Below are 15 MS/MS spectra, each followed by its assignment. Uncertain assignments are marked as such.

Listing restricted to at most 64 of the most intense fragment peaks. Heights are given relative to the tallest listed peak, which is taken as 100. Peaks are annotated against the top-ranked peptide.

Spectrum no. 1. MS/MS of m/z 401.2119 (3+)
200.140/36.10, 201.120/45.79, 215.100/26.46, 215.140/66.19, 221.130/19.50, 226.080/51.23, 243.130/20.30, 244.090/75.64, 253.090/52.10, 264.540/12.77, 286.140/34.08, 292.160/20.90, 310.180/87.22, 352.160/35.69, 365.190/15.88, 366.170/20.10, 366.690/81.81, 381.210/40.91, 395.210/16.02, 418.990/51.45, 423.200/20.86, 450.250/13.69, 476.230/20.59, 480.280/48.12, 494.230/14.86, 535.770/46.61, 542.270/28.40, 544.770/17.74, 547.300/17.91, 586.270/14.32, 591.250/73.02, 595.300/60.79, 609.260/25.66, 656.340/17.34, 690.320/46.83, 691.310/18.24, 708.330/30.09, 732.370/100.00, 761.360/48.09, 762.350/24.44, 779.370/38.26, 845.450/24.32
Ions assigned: y2+ +YK at 310.180, y3+ +A at 381.210, y4+ +V at 480.280, y5+ +D at 595.300, y6+ +H at 732.370, y6++ at 366.690, y7+ +L at 845.450, y9++ +EN at 544.770, b2+ +IE at 243.130, y9-H2O++ at 535.770, a2+ at 215.140, precursor-H2O+++ at 395.210, DVA internal at 286.140, HDV internal at 352.160, NLH internal at 365.190, HDVA internal at 423.200
What it could be:
- IENLHDVAYK 99%
Precursor error: -0.0 ppm | Cleavages seen: 8 of 9 | Measured neutral mass: 1200.614 Da | Peptide ends: one end was not made by the enzyme

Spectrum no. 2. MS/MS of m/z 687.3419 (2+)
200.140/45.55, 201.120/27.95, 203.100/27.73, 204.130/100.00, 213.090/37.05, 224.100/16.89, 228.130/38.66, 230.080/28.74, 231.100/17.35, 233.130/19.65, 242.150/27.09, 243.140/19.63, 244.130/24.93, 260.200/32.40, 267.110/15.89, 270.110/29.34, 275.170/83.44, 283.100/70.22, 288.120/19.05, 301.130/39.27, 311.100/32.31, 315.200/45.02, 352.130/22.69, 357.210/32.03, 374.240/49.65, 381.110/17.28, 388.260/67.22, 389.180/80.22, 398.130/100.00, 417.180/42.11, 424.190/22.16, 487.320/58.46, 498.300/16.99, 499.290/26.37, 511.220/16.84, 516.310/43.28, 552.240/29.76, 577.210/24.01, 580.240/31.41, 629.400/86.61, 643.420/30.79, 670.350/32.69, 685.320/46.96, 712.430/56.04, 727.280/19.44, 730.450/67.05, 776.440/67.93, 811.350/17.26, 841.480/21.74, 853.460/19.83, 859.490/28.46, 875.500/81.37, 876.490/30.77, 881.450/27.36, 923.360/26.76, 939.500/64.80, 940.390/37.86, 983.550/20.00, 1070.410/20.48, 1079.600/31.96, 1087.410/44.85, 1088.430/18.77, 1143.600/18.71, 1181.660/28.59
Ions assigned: y3+ +AGK at 275.170, y4+ +L at 388.260, y5+ +Q at 516.310, y6+ +L at 629.400, y6++ at 315.200, y7+ +M[Oxidation] at 776.440, y8+ +Y at 939.500, y10+ +GF at 1143.600, b2+ +ET at 231.100, b3+ +G at 288.120, y5-NH3+ at 499.290, y8-CH4SO+ at 875.500, b2-H2O+ at 213.090, b3-H2O+ at 270.110, b4-H2O+ at 417.180, b5-H2O+ at 580.240, b6-H2O+ at 727.280, a2+ at 203.100, LAG internal at 242.150, YM[Oxidation]L internal at 424.190
What it could be:
- ETGFYM[Oxidation]LQLAGK 99%
Precursor error: -0.3 ppm | Cleavages seen: 8 of 11 | Measured neutral mass: 1372.669 Da | Peptide ends: one end was not made by the enzyme

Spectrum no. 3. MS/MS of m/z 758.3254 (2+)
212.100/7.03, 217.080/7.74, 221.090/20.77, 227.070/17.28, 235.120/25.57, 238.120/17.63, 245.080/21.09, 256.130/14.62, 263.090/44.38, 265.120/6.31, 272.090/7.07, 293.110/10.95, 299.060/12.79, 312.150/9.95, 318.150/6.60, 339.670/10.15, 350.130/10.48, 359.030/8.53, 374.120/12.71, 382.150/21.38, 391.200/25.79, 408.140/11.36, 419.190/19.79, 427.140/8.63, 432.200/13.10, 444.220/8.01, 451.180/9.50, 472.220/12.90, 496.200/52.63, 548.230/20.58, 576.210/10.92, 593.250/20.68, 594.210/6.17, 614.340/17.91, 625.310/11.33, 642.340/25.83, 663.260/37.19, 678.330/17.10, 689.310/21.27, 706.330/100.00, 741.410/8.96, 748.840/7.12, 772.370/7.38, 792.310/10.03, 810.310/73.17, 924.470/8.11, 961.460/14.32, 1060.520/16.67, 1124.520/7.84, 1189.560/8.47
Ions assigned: y2+ +DE at 263.090, y7+ at 810.310, b2+ +PH at 235.120, b3+ +M[Oxidation] at 382.150, b4+ +N at 496.200, b5+ +P at 593.250, b6+ +L at 706.330, b9+ +PTG at 961.460, b10+ +Y at 1124.520, y2-H2O+ at 245.080, y3-H2O+ at 374.120, y5-H2O+ at 594.210, y7-H2O+ at 792.310, b4-CH4SO+ at 432.200, b6-CH4SO+ at 642.340, b6-NH3+ at 689.310, b9-H2O++ at 472.220, b10-CH4SO+ at 1060.520, b11-CH4SO+ at 1189.560, GY internal at 221.090, PTG-H2O internal at 238.120, PTG internal at 256.130, YED internal at 408.140, PTGY internal at 419.190, TGYE internal at 451.180, PTGYED internal at 663.260
What it could be:
- PHM[Oxidation]NPLPTGYEDE 98%
Precursor error: +1.0 ppm | Cleavages seen: 8 of 12 | Measured neutral mass: 1514.636 Da | Peptide ends: one end was not made by the enzyme

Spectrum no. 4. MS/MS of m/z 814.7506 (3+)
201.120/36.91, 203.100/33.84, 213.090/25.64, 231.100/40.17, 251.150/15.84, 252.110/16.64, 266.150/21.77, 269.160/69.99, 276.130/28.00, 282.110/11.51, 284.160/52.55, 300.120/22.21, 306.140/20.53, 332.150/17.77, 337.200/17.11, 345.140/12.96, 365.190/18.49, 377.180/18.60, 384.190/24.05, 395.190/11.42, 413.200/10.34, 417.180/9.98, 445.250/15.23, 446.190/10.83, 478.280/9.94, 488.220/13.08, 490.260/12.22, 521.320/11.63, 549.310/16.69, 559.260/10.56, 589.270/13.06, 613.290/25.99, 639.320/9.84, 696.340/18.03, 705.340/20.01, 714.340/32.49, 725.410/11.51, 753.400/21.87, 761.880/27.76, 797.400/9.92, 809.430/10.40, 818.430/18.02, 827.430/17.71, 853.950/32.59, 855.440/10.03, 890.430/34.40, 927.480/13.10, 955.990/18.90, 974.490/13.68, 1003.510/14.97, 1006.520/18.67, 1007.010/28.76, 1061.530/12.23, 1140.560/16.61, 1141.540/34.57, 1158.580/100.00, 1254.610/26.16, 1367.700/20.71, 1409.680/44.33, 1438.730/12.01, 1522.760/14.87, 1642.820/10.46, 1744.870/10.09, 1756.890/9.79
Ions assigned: y2+ +IH at 269.160, y3+ +D at 384.190, y5+ +TQ at 613.290, y6+ +T at 714.340, y7+ +L at 827.430, y8+ +F at 974.490, y9+ +S at 1061.530, y10+ +P at 1158.580, y13+ +GGH at 1409.680, y13++ at 705.340, y14+ +L at 1522.760, y14++ at 761.880, y15++ +L at 818.430, y16++ +A at 853.950, y17++ +F at 927.480, y18++ +G at 955.990, y19++ +T at 1006.520, b2+ +LS at 201.120, y2-H2O+ at 251.150, y6-H2O+ at 696.340, y7-H2O+ at 809.430, y10-H2O+ at 1140.560, y10-NH3+ at 1141.540, y11-H2O++ at 639.320, b3-H2O+ at 284.160, b4-H2O+ at 413.200, GGH internal at 252.110, TQD internal at 345.140, LGGH internal at 365.190, TGFA internal at 377.180, TTQD internal at 446.190
What it could be:
- LSTETGFALLGGHPSFLTTQDIH 99%
Precursor error: +3.0 ppm | Cleavages seen: 16 of 22 | Measured neutral mass: 2441.230 Da | Peptide ends: one end was not made by the enzyme

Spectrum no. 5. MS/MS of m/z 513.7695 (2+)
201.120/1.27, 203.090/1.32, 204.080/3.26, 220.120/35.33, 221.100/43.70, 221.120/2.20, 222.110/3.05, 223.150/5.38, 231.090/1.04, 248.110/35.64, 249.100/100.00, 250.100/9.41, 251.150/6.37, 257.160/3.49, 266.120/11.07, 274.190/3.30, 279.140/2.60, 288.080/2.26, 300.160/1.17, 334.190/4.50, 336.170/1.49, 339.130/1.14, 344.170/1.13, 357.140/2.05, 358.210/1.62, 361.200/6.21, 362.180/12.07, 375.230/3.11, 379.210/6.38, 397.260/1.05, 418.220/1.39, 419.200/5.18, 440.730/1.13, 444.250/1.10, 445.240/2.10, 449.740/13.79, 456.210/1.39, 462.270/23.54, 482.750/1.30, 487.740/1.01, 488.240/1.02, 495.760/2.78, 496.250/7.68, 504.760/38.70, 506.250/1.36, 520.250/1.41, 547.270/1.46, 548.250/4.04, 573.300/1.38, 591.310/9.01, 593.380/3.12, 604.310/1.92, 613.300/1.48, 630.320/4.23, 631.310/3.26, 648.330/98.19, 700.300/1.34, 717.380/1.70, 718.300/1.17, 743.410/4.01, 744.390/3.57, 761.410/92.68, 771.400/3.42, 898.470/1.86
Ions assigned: y2+ +VR at 274.190, y3+ +T at 375.230, y4+ +S at 462.270, y5+ +E at 591.310, y6+ +G at 648.330, y7+ +L at 761.410, y8+ +H at 898.470, y8++ at 449.740, b2+ +QH at 266.120, b3+ +L at 379.210, y2-NH3+ at 257.160, y3-NH3+ at 358.210, y4-H2O+ at 444.250, y4-NH3+ at 445.240, y5-H2O+ at 573.300, y6-H2O+ at 630.320, y6-NH3+ at 631.310, y7-H2O+ at 743.410, y7-NH3+ at 744.390, y8-H2O++ at 440.730, b2-H2O+ at 248.110, b2-NH3+ at 249.100, b3-H2O+ at 361.200, b3-NH3+ at 362.180, b4-H2O+ at 418.220, b4-NH3+ at 419.200, b5-H2O+ at 547.270, b5-NH3+ at 548.250, precursor-H2O++ at 504.760, HL internal at 251.150
What it could be:
- QHLGESTVR 99%
Precursor error: -0.9 ppm | Cleavages seen: 7 of 8 | Measured neutral mass: 1025.524 Da | Peptide ends: one end was not made by the enzyme

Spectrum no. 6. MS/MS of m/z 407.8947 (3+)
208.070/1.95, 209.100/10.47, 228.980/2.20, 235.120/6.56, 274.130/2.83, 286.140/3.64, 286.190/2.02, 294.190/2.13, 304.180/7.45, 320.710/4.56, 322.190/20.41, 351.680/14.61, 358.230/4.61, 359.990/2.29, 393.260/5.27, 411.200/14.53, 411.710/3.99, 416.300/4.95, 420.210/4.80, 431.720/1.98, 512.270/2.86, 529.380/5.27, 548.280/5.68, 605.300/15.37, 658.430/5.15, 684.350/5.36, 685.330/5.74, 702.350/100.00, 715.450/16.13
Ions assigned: y6+ at 548.280, y7+ +G at 605.300, y8+ +P at 702.350, y8++ at 351.680, y9++ +H at 420.210, y11++ +LA at 512.270, y8-NH3+ at 685.330, y9-H2O++ at 411.200, HP internal at 235.120, LAH internal at 322.190
What it could be:
- VVLAHPGGGSTAR 90%
Precursor error: -0.2 ppm | Cleavages seen: 5 of 12 | Measured neutral mass: 1220.662 Da | Peptide ends: one end was not made by the enzyme

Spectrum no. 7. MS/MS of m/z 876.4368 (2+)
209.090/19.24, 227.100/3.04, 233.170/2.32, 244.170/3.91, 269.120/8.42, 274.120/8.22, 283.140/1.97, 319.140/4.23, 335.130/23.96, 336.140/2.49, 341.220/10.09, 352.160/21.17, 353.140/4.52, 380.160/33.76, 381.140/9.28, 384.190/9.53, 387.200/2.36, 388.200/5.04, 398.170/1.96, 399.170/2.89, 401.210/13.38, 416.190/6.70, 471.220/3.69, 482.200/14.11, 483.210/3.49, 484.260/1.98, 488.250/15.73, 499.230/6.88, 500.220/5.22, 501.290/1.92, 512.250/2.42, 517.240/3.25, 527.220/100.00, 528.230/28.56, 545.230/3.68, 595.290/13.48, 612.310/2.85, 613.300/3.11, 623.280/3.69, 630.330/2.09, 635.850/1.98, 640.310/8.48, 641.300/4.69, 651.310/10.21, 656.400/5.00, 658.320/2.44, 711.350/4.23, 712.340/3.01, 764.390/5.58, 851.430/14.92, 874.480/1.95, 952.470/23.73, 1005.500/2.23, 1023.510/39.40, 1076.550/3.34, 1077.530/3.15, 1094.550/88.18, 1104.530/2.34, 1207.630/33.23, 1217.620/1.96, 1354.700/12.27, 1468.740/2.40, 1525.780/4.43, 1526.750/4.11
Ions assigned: y3+ +PER at 401.210, y4+ +S at 488.250, y5+ +Y at 651.310, y6+ +L at 764.390, y7+ +S at 851.430, y8+ +T at 952.470, y9+ +A at 1023.510, y9++ at 512.250, y10+ +A at 1094.550, y11+ +I at 1207.630, y12+ +F at 1354.700, y13+ +N at 1468.740, y14+ +G at 1525.780, b2+ +EP at 227.100, b4+ +GN at 398.170, b5+ +F at 545.230, b6+ +I at 658.320, y3-NH3+ at 384.190, y4-NH3+ at 471.220, y9-H2O+ at 1005.500, y10-H2O+ at 1076.550, y10-NH3+ at 1077.530, b2-H2O+ at 209.090, b4-H2O+ at 380.160, b4-NH3+ at 381.140, b5-H2O+ at 527.220, b6-H2O+ at 640.310, b6-NH3+ at 641.300, b7-H2O+ at 711.350, b7-NH3+ at 712.340, a5+ at 517.240, GNF internal at 319.140, PGNF internal at 416.190
What it could be:
- EPGNFIAATSLYSPER 99%
Precursor error: +3.7 ppm | Cleavages seen: 12 of 15 | Measured neutral mass: 1750.859 Da | Peptide ends: one end was not made by the enzyme

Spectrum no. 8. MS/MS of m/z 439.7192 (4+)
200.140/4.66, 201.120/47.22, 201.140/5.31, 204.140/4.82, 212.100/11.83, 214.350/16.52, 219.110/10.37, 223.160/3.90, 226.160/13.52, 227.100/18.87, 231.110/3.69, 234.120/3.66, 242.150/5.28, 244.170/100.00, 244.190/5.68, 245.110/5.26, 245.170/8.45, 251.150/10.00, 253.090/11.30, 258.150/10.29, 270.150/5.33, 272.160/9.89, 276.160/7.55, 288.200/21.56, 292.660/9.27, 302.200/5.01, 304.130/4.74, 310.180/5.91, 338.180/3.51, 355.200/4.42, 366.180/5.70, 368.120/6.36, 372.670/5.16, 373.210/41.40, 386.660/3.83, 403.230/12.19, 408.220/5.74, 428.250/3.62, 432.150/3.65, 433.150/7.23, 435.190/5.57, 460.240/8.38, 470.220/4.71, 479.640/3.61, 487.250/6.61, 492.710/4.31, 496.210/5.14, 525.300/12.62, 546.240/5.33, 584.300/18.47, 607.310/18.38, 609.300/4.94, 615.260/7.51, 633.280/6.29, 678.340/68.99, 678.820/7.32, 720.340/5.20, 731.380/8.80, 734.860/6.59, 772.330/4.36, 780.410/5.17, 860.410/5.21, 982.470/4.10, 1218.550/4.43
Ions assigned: y2+ +EK at 276.160, y3+ +P at 373.210, y4+ +N at 487.250, y5+ +P at 584.300, y5++ at 292.660, y6+ +F at 731.380, y7+ +E at 860.410, y10+ +DDK at 1218.550, y12++ +LH at 734.860, y2-H2O+ at 258.150, y3-H2O+ at 355.200, y4-NH3+ at 470.220, b3-H2O+ at 270.150
What it could be:
- SSILHDDKEFPNPEK 99%
Precursor error: +0.1 ppm | Cleavages seen: 8 of 14 | Measured neutral mass: 1754.848 Da | Peptide ends: one end was not made by the enzyme

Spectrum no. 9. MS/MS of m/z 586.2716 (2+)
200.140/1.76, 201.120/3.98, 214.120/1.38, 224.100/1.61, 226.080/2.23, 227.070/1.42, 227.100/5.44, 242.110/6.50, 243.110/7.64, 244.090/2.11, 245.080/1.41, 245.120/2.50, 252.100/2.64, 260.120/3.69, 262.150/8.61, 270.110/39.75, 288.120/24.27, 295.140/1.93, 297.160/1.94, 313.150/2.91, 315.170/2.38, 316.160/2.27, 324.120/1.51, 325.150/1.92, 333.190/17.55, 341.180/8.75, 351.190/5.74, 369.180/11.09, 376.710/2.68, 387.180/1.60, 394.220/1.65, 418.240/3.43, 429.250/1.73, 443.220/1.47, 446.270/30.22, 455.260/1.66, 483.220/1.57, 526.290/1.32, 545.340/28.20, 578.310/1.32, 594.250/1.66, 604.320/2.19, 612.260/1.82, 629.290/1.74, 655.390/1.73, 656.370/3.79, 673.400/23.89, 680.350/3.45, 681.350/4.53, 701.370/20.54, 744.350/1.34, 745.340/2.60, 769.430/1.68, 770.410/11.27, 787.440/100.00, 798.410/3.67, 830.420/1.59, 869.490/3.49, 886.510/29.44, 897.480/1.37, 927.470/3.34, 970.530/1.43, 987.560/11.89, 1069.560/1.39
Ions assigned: y4+ at 418.240, y5+ +W at 604.320, y6+ +P at 701.370, y6++ at 351.190, y7+ +E at 830.420, y8+ +P at 927.470, b2+ +ED at 245.080, b2-H2O+ at 227.070, b3-H2O+ at 324.120
What it could be:
- EDPEPWSGVR 80%
Measured neutral mass: 1170.529 Da

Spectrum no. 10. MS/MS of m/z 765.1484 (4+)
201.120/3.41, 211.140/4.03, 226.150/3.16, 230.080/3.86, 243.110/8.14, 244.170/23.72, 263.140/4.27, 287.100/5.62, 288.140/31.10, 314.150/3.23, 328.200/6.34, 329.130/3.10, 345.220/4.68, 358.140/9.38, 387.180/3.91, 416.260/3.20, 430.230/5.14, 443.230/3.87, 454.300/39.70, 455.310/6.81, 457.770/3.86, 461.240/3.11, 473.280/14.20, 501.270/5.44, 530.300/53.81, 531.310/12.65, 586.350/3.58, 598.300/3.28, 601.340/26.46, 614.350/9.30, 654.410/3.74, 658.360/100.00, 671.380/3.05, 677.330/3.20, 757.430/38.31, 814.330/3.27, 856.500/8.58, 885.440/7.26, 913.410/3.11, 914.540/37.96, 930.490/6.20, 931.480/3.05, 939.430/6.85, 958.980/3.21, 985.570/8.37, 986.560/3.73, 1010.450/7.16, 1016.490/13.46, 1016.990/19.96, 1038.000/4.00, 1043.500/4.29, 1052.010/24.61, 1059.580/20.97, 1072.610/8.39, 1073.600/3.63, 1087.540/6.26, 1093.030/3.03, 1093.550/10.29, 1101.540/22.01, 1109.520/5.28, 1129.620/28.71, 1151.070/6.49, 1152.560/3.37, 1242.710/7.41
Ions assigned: y3+ +GLR at 345.220, y4+ +A at 416.260, y5+ +G at 473.280, y6+ +G at 530.300, y7+ +A at 601.340, y8+ +G at 658.360, y9+ +V at 757.430, y10+ +V at 856.500, b4+ at 430.230, b5+ +A at 501.270, b6+ +I at 614.350, b9+ +STQ at 930.490, b10+ +Y at 1093.550, b16++ at 885.440, b17++ +F at 958.980, b18++ +D at 1016.490, b19++ +A at 1052.010, b20++ +V at 1101.540, b21++ +V at 1151.070, y3-NH3+ at 328.200, b2-NH3+ at 211.140, b19-NH3++ at 1043.500, b20-NH3++ at 1093.030, GAGG internal at 243.110, b18++ M+1 at 1016.990
What it could be:
- KVSDAISTQYPVVDHEFDAVVVGAGGAGLR 99%
Precursor error: +2.5 ppm | Cleavages seen: 17 of 29 | Measured neutral mass: 3056.564 Da | Peptide ends: one end was not made by the enzyme

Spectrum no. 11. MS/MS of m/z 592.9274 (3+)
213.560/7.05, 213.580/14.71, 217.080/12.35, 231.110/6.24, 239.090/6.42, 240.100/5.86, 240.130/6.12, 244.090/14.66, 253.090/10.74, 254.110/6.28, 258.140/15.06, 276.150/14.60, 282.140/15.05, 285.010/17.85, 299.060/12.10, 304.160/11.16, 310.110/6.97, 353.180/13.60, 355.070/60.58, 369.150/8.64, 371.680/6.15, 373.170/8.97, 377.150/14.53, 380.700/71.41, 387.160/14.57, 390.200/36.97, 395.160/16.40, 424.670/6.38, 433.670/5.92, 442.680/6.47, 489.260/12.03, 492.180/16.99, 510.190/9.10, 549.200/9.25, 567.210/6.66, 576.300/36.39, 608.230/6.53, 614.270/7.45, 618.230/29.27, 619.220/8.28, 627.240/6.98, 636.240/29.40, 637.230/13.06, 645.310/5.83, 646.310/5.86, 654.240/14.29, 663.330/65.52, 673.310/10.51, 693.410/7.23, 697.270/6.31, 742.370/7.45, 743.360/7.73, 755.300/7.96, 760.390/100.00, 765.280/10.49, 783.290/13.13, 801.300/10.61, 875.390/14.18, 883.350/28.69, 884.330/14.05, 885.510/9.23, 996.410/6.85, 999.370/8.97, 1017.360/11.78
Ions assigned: y2+ +EK at 276.150, y3+ +N at 390.200, y4+ +V at 489.260, y5+ +S at 576.300, y6+ +S at 663.330, y7+ +P at 760.390, y7++ at 380.700, y8+ +D at 875.390, b3+ +EQH at 395.160, b4+ +N[Deamidated] at 510.190, b5+ +G at 567.210, b6+ +S at 654.240, b7+ +F at 801.300, y2-H2O+ at 258.140, y3-NH3+ at 373.170, y6-H2O+ at 645.310, y6-NH3+ at 646.310, y7-H2O+ at 742.370, y7-NH3+ at 743.360, y7-H2O++ at 371.680, b2-H2O+ at 240.100, b3-H2O+ at 377.150, b4-H2O+ at 492.180, b5-H2O+ at 549.200, b6-H2O+ at 636.240, b6-NH3+ at 637.230, b7-H2O+ at 783.290, b8-H2O+ at 884.330, b8-H2O++ at 442.680, b9-H2O+ at 999.370, TD internal at 217.080, NE internal at 244.090, HN[Deamidated] internal at 253.090, HN[Deamidated]G internal at 310.110, PSSVNE internal at 614.270
What it could be:
- EQHN[Deamidated]GSFTDPSSVNEK 99%
Precursor error: +0.3 ppm | Cleavages seen: 12 of 15 | Measured neutral mass: 1775.760 Da

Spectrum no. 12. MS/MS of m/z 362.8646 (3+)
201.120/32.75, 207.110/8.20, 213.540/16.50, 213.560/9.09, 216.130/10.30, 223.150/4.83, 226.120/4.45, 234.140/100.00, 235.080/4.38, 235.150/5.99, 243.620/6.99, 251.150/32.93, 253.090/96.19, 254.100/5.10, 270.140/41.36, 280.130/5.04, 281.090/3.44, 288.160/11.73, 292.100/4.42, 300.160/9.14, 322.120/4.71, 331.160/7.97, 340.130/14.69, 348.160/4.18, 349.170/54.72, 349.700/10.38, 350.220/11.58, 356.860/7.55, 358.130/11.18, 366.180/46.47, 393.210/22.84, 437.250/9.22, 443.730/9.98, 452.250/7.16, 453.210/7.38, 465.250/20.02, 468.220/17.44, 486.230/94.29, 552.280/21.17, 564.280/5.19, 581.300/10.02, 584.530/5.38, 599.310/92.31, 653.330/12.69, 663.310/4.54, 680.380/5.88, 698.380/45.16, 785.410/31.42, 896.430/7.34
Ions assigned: y3+ +DSK at 349.170, y4+ +H at 486.230, y4++ at 243.620, y5+ +L at 599.310, y5++ at 300.160, y6+ +V at 698.380, y6++ at 349.700, y7+ +S at 785.410, y7++ at 393.210, y8++ +T at 443.730, b2+ +SL at 201.120, y2-H2O+ at 216.130, y3-H2O+ at 331.160, y4-H2O+ at 468.220, y5-H2O+ at 581.300, y6-H2O+ at 680.380, precursor-H2O+++ at 356.860, LH internal at 251.150, HD internal at 253.090, VLH internal at 350.220, SVLH internal at 437.250, LHDS internal at 453.210
What it could be:
- SLTSVLHDSK 99%
Precursor error: +0.3 ppm | Cleavages seen: 6 of 9 | Measured neutral mass: 1085.572 Da | Peptide ends: one end was not made by the enzyme

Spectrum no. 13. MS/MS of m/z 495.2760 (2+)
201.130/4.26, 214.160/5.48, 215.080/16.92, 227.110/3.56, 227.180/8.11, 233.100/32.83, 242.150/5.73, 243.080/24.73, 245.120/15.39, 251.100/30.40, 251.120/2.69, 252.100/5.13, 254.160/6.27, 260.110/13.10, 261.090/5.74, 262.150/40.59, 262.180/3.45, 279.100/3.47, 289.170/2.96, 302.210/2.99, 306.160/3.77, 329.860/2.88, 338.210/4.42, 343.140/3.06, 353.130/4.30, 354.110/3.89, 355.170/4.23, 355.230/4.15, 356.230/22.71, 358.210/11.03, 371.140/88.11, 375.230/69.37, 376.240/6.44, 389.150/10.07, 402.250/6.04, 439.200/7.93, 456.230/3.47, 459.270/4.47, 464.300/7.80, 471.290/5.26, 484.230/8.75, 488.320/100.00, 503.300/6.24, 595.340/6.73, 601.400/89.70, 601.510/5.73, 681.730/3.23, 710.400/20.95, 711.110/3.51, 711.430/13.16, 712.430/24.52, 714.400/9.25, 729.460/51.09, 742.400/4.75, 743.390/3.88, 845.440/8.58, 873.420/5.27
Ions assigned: y2+ +SR at 262.150, y3+ +L at 375.230, y4+ +L at 488.320, y5+ +L at 601.400, y6+ +Q at 729.460, b2+ +EM at 261.090, b3+ +Q at 389.150, y2-NH3+ at 245.120, y3-NH3+ at 358.210, y4-NH3+ at 471.290, y6-NH3+ at 712.430, y6-H2O++ at 356.230, b2-H2O+ at 243.080, b3-H2O+ at 371.140, b4-H2O+ at 484.230, b6-H2O+ at 710.400, a2+ at 233.100, QL internal at 242.150, QLL internal at 355.230
What it could be:
- EMQLLLSR 99%
Precursor error: -0.1 ppm | Cleavages seen: 5 of 7 | Measured neutral mass: 988.537 Da | Peptide ends: one end was not made by the enzyme

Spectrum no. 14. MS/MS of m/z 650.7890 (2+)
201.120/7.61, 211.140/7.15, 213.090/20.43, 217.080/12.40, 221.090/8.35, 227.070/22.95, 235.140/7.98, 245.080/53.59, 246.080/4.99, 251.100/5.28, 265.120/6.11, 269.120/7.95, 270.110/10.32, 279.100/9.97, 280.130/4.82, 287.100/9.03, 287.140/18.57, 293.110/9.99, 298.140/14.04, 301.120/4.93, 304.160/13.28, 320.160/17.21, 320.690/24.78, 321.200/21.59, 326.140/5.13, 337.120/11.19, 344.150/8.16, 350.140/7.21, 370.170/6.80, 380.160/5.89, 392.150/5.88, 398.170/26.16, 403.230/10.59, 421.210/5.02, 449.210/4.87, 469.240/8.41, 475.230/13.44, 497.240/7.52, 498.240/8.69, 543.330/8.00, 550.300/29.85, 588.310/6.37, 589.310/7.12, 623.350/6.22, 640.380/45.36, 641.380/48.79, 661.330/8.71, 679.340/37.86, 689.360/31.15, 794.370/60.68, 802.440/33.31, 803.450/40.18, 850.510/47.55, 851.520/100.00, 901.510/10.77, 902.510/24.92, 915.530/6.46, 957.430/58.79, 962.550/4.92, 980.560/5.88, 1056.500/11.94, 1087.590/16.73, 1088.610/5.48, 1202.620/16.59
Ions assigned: y2+ +ER at 304.160, y3+ +V at 403.230, y4+ +F at 550.300, y5+ +E at 679.340, y6+ +D at 794.370, y7+ +Y at 957.430, y8+ +V at 1056.500, b2+ +ED at 245.080, b3+ +V at 344.150, y2-NH3+ at 287.140, y5-H2O+ at 661.330, b2-H2O+ at 227.070, b3-H2O+ at 326.140, a2+ at 217.080
What it could be:
- EDVYDEFVER 99%
Precursor error: +1.2 ppm | Cleavages seen: 7 of 9 | Measured neutral mass: 1299.563 Da | Peptide ends: one end was not made by the enzyme

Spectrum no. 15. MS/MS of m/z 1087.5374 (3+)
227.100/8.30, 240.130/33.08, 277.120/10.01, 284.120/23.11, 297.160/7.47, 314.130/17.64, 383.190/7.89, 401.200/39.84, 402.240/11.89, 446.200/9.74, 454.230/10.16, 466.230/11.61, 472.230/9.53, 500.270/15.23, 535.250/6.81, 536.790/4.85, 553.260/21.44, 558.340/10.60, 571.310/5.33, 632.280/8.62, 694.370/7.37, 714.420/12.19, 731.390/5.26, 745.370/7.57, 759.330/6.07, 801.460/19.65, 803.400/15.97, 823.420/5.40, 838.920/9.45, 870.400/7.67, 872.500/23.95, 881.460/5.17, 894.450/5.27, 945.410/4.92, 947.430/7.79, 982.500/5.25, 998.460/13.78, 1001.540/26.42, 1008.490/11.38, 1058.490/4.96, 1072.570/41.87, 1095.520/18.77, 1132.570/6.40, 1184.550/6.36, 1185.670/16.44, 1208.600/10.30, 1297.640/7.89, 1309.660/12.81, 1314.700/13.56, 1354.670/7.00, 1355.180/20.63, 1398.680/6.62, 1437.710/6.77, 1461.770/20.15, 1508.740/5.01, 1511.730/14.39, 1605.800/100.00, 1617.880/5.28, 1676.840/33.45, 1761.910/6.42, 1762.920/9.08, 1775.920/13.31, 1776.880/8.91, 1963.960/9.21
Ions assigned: y4+ at 402.240, y5+ +R at 558.340, y7+ +GV at 714.420, y8+ +S at 801.460, y9+ +A at 872.500, y10+ +E at 1001.540, y11+ +A at 1072.570, y11++ at 536.790, y12+ +I at 1185.670, y13+ +E at 1314.700, y14+ +F at 1461.770, y14++ at 731.390, y16+ +GV at 1617.880, y18+ +GS at 1761.910, y18++ at 881.460, y20+ +SD at 1963.960, y20++ at 982.500, y26++ at 1354.670, b3+ +PAA at 240.130, b5+ +PE at 466.230, b6+ +S at 553.260, b9+ +PGY at 870.400, b10+ +Q at 998.460, b11+ +W at 1184.550, b12+ +L at 1297.640, b6-H2O+ at 535.250, FE internal at 277.120, PGYQW internal at 632.280, PGYQWL internal at 745.370, y26++ M+1 at 1355.180, y18+ M+1 at 1762.920
What it could be:
- PAAPESPGYQWLSDGSGVFEIAEASGVRPGTK 99%
Precursor error: +3.6 ppm | Cleavages seen: 19 of 31 | Measured neutral mass: 3259.590 Da

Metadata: Sample: Rattus norvegicus. The proteins were cleaved with trypsin. Instrument: Q Exactive HF-X.